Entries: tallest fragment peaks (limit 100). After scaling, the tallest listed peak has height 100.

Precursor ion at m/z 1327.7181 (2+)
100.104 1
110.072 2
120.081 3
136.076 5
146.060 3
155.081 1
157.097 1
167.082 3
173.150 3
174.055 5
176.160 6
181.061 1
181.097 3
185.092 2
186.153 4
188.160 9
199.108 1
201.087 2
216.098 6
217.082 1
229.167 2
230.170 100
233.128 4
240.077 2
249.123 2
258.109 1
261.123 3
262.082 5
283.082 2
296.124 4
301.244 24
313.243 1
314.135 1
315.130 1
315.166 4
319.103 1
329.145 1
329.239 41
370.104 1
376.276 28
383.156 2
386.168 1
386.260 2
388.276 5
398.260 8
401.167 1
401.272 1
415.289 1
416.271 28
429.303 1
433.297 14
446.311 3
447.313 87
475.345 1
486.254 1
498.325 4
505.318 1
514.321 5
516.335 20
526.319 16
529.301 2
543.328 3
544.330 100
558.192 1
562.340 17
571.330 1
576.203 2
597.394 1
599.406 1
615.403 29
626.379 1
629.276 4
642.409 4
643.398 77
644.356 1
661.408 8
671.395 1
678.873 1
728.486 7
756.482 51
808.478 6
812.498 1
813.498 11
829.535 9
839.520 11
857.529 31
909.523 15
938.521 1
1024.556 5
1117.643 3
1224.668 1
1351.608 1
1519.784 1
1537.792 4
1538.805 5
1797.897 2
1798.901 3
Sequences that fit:
1. (tmt)-VSQVLTPYPSESLDTFVDAK(tmt) (very high, 99%)
Mods: a TMT 6/10/11-plex tag on the N-terminus and a TMT 6/10/11-plex tag on K20
Molecular formula: C115[13C]8H194N24[15N]2O38
Error: -1.5 ppm
Bond coverage: 15 of 19
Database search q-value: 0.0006
Protein match: Isoform 3 of Titin (Ttn, A2ASS6-3)
Residues: 3831-3850
Taxon: Mus musculus
Assigned peaks: {"imm F": 120.08, "imm Y": 136.08, "int(PS-CO)": 157.10, "int(PS-H2O)": 167.08, "int(TP-H2O)": 181.10, "int(PS)": 185.09, "int(TP)": 199.11, "int(SQ)": 216.10, "int(SE)": 217.08, "cleaved tag": 230.17, "int(PY-CO)": 233.13, "int(TF)": 249.12, "int(PY)": 261.12, "int(PSE-H2O)": 296.12, "a1": 301.24, "int(PSE)": 314.14, "int(SQV)": 315.17, "b1": 329.24, "y1": 376.28, "a2": 388.28, "b2-H2O": 398.26, "int(PSES)": 401.17, "b2": 416.27, "y2-H2O": 429.30, "y2": 447.31, "a3": 516.34, "b3-H2O": 526.32, "b3": 544.33, "y3": 562.34, "a4": 615.40, "int(PSESLD)": 629.28, "b4": 643.40, "y4": 661.41, "a5": 728.49, "b5": 756.48, "y5": 808.48, "a6": 829.54, "b6-H2O": 839.52, "b6": 857.53, "y6": 909.52, "y7": 1024.56, "b8": 1117.64, "y9": 1224.67, "y12-H2O": 1519.78, "y12": 1537.79, "y12+i": 1538.81, "y14": 1797.90, "y14+i": 1798.90}

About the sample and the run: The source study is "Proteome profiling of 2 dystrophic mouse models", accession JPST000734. The origin of the sample is Mus musculus. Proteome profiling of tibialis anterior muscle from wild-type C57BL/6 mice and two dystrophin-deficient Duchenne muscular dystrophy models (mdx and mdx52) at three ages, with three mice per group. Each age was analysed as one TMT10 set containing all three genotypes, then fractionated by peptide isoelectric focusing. Recorded for this sample: strain: C57BL/6 background; material: tibialis anterior muscle; health: mixed: healthy and Duchenne muscular dystrophy models; time: 16 weeks of age; multiplexed genotypes: wild type, mdx, mdx52 (3 mice each); fraction: IEF fraction 24. Protein digestion was performed with trypsin. Run on Q Exactive, fragmented with HCD.